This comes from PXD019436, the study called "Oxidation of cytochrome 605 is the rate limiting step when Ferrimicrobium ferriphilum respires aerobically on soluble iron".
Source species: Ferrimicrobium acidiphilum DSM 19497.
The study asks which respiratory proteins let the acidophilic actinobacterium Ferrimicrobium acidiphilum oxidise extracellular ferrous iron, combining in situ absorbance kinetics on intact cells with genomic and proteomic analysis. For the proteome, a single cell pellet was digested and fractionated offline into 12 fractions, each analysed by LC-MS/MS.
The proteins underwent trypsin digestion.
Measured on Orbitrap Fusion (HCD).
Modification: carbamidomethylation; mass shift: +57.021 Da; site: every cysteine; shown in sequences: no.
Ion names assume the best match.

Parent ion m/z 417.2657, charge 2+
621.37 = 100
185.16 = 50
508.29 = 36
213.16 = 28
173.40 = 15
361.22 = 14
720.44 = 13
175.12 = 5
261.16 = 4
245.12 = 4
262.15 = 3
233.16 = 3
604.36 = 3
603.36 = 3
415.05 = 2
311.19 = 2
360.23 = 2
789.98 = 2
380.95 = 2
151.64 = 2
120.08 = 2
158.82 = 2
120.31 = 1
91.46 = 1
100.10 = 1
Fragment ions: 120.08 (F immonium), 175.12 (y1), 185.16 (a2), 213.16 (b2), 233.16 (int LF-CO), 245.12 (y2-NH3), 261.16 (int LF), 262.15 (y2), 311.19 (y5^2), 361.22 (y3), 508.29 (y4), 603.36 (y5-H2O), 621.37 (y5), 720.44 (y6)
Likeliest peptide: LVLFVSR [confident]
Modifications: none
Chemical formula: C40H68N10O9
Calculated monoisotopic mass: 832.5171 Da
Mass error: -0.3 ppm
Bond coverage: 6 of 6
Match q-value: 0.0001
Observed mass: 832.517 Da
Residues the ladder does not order: none